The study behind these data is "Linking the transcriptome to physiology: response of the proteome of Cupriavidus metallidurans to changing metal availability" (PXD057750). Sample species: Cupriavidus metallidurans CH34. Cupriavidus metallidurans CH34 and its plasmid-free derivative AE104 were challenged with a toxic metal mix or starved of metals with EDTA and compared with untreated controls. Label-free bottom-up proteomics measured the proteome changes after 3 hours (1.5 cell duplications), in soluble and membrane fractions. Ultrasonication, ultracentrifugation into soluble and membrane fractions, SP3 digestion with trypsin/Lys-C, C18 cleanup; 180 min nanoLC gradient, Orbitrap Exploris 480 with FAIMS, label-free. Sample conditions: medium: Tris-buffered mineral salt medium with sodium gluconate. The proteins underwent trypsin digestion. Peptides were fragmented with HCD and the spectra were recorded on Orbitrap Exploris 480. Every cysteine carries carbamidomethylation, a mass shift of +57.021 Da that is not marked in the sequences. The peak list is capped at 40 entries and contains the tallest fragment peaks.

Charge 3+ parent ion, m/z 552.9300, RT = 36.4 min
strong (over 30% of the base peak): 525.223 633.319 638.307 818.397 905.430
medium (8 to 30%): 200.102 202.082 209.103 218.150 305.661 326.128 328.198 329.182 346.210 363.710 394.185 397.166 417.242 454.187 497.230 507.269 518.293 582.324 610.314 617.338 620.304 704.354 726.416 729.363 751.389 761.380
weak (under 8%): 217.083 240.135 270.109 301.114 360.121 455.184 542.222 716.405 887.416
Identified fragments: b3-NH3 = 270.109; b5-H2O = 497.230; y4 = 638.307; y5 = 751.389
Interpretation: ASQDINNYLNWYR
Posterior probability: 0.60
Other possibilities: something else, probability 0.40
Further peaks fit a co-eluting peptide: MGHAGALISGGADTAQAK [z=3] - y2 = 218.150; b3 = 326.128; y3 = 346.210; b4 = 397.166; y4 = 417.242; b5 = 454.187; y5 = 518.293; b6 = 525.223; y6 = 633.319; y7 = 704.354; y8 = 761.380; y9 = 818.397; y10 = 905.430